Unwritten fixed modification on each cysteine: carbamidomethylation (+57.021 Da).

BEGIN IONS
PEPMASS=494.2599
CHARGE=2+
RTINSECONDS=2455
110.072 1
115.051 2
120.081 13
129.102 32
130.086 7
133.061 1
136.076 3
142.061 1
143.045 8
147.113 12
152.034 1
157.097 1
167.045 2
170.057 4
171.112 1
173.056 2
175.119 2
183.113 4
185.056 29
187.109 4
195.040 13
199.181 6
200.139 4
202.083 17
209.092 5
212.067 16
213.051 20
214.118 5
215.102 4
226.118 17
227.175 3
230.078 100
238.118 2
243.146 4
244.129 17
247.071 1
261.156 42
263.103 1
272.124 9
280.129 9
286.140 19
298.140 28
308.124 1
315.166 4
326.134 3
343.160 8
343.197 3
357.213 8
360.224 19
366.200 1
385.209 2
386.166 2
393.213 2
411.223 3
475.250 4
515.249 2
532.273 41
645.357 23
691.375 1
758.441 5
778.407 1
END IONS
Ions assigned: y1 147.113, y2 261.156, y3 360.224, y4 475.250, y5 532.273, y6 645.357, y7 758.441, b2 230.078, b3 343.160, y1-18 129.102, y1-17 130.086, y2-18 243.146, y2-17 244.129, y3-17 343.197, y5-17 515.249, b2-18 212.067, b2-17 213.051, b3-17 326.134, a2 202.083, a3 315.166, int. LG 171.112, int. GD 173.056, int. DV-28 187.109, int. LL-28 199.181, int. VN 214.118, int. DV 215.102, int. LL 227.175, int. GDV 272.124, int. LGD 286.140, int. LGDV 385.209, int. GDVN 386.166
Sequence: DNLLGDVNK - almost certain, 99%
PTMs: none
Formula: C41H70N12O16
Precursor mass error: +2.0 ppm
Cleavages seen: 7 of 8
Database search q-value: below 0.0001
Protein: Cyclohex-1-ene-1-carbonyl-CoA dehydrogenase (bcd, A0A0B7GY05)

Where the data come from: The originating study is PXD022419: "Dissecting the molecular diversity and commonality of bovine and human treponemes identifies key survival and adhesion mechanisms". Sample details: material: cell pellet. The sample was digested using trypsin. Spectra were acquired on Q Exactive.